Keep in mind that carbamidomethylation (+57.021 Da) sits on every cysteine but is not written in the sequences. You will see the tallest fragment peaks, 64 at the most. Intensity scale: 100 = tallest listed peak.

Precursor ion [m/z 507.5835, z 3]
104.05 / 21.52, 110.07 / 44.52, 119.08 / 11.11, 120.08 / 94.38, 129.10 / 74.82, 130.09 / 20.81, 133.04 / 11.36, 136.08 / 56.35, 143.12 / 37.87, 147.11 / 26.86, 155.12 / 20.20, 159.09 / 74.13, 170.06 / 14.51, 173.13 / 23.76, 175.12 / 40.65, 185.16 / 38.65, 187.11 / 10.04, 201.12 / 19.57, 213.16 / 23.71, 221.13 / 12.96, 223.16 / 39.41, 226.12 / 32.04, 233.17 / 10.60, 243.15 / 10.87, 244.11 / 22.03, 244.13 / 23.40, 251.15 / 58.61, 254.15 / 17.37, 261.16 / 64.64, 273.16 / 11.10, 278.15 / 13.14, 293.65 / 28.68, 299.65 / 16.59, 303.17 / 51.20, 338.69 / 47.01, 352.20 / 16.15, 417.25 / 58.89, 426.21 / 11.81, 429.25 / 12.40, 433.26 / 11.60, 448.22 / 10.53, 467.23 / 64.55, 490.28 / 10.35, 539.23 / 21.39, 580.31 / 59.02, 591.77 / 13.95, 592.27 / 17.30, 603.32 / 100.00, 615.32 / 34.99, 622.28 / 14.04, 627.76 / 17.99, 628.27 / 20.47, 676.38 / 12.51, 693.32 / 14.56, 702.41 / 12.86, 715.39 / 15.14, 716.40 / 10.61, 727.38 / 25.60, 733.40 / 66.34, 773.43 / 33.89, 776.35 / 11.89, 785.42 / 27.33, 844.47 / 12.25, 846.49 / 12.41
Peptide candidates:
1. KADGSYATFLYER, probability 99%
Modifications: none; Chemical formula: C69H101N17O22; Mass error: -1.3 ppm; Matched intensity: 20%; Bond coverage: 6 of 12; Species: Salmo salar
Marked peaks: 175.12 y1, 467.23 y3, 580.31 y4, 727.38 y5, 622.28 b6, 693.32 b7, 776.35 b8-H2O, 120.08 F immonium, 136.08 Y immonium

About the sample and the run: The sample derives from Salmo salar. Sample conditions: material: blood serum. Proteolysis was carried out with trypsin. The instrument was Q Exactive, and the fragmentation method was HCD.